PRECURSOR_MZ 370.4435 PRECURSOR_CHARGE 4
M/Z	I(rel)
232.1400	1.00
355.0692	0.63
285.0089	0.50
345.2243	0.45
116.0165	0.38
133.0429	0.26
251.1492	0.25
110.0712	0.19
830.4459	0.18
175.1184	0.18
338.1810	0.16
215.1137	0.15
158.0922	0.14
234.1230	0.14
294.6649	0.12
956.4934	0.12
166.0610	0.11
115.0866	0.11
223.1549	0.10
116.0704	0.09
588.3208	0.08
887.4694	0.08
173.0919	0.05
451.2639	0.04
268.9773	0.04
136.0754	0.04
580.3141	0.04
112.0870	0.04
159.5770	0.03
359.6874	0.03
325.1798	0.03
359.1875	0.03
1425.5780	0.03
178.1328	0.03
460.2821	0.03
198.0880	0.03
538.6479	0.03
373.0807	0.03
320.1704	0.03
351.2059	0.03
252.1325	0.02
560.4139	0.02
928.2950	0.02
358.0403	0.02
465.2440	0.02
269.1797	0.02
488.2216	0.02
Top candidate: LHSLHLEGSC[Carbamidomethyl]LGR (99%)
Chemical formula: C62H103N21O19S
Calculated mass: 1477.7460 Da
Precursor mass error: -0.7 ppm
Source protein: Insulin-like growth factor-binding protein complex acid labile subunit (IGFALS, P35858)
Residues: 388-400
Taxon: Homo sapiens
Observed mass: 1477.745 Da
Residues whose order the peaks leave open: L1-H2, S9-C10
Assignments: 175.1184: y1, 232.1400: y2, 345.2243: y3, 251.1492: b2, 338.1810: b3, 451.2639: b4, 588.3208: b5, 294.6649: b5^2, 351.2059: b6^2, 830.4459: b7, 887.4694: b8, 158.0922: y1-NH3, 215.1137: y2-NH3, 488.2216: y4-NH3, 320.1704: b3-H2O, 956.4934: b9-H2O, 223.1549: a2, 110.0712: imm. H, 112.0870: imm. R-NH3, 133.0429: imm. C(cam)

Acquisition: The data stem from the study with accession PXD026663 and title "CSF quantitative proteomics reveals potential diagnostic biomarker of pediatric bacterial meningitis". Sample from Homo sapiens. Label-free proteomics of cerebrospinal fluid from children with bacterial meningitis, viral meningitis and non-infected hospital controls. The aim is to find proteins that distinguish bacterial meningitis from the other groups as diagnostic biomarkers. Proteolytic enzyme: trypsin. The instrument was Q Exactive. Fragments with a clear isotope pattern were recalculated as singly charged ions.